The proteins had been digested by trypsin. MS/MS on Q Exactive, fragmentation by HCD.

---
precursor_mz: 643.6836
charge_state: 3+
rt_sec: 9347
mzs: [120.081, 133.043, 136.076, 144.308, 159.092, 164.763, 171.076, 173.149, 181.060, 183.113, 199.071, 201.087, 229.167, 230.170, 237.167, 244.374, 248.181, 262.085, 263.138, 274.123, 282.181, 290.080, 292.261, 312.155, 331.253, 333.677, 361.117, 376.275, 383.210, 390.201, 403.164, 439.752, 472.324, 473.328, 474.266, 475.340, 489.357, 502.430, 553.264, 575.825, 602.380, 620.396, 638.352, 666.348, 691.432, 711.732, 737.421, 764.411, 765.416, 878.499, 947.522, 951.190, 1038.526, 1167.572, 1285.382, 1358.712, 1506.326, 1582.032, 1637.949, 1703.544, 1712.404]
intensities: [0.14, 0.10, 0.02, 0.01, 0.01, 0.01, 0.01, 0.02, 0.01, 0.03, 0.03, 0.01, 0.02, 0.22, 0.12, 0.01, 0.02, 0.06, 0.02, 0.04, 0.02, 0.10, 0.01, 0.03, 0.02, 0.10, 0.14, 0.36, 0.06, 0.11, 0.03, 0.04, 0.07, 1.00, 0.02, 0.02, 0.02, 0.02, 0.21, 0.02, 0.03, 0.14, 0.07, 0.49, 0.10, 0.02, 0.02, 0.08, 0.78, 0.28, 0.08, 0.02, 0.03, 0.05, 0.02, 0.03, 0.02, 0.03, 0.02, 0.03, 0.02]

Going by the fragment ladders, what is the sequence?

Given a precursor m/z of 643.6836 and a charge of 3+, the neutral mass equals 1928.029 Da.

y ladder from the C-terminus, baseline water + proton = 19.018:
y1 376.275: +357.257 = K(+229.16)
y2 473.328: +97.053 = P
y3 620.396: +147.068 = F
y4 691.432: +71.036 = A
From the last y ion up to MH+: 1237.60 = a stretch of undetermined residues

Here is the b series, read from the N-terminus and starting from a proton (1.007):
b1 390.201: +389.194 = C(+57.02) with the terminal +229.16
b2 553.264: +163.063 = Y
b3 666.348: +113.084 = L/I
b4 765.416: +99.068 = V
b5 878.499: +113.083 = L/I
b6 1038.526: +160.027 = C(+57.02)
b7 1167.572: +129.046 = E

Across the two ladders, b 1167.572 to the complement of y 691.432: 71.04 = A

So the match is (tmt)-C(cam)YLVLC(cam)EAAFPK(tmt), and its mass works out to 1928.031 Da. Caveat: nothing in these steps tells L from I.

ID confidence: 99%
Ion assignments:
- 120.081: imm. F
- 133.043: imm. C(cam)
- 136.076: imm. Y
- 201.087: EA internal
- 230.170: cleaved tag
- 237.167: y(2) 2+
- 262.085: C(cam)E-CO internal
- 274.123: LC(cam) internal
- 290.080: C(cam)E internal
- 361.117: C(cam)EA internal
- 376.275: y(1)
- 390.201: b(1)
- 403.164: LC(cam)E internal
- 473.328: y(2)
- 553.264: b(2)
- 620.396: y(3)
- 638.352: a(3)
- 666.348: b(3)
- 691.432: y(4)
- 737.421: a(4)
- 765.416: b(4)
- 878.499: b(5)
- 1038.526: b(6)
- 1167.572: b(7)